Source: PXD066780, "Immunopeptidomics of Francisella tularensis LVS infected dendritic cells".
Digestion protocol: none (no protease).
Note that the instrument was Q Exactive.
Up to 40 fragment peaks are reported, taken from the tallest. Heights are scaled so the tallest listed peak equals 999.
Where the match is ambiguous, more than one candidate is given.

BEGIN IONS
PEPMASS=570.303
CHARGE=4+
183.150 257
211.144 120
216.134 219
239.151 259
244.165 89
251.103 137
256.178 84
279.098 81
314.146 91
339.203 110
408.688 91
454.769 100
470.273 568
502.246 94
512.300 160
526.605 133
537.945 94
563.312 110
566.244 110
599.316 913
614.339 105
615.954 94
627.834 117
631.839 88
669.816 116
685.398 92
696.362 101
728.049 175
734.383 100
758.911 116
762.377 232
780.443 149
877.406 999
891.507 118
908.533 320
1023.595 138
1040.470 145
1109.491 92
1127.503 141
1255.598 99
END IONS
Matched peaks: {"183.150": "PI-CO internal", "211.144": "PI internal", "216.134": "SK internal", "239.151": "b2-NH3", "244.165": "y2", "251.103": "YS internal", "256.178": "b2", "279.098": "YD internal", "314.146": "QGQ internal", "339.203": "PIQ internal", "470.273": "b4", "512.300": "y9++", "599.316": "b5", "685.398": "y6", "734.383": "a6", "758.911": "y13++", "762.377": "b6", "877.406": "b7", "1023.595": "y9", "1040.470": "b8", "1109.491": "b9-H2O", "1127.503": "b9", "1255.598": "b10"}
Best candidate: VRVDEYDYSKPIQGQQKKP, high, 99%
Cleavages seen: 10 of 18
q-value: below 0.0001
From protein: Succinate dehydrogenase [ubiquinone] flavoprotein subunit, mitochondrial (Sdha, Q8K2B3)
Residues: 599-617
Taxon: Mus musculus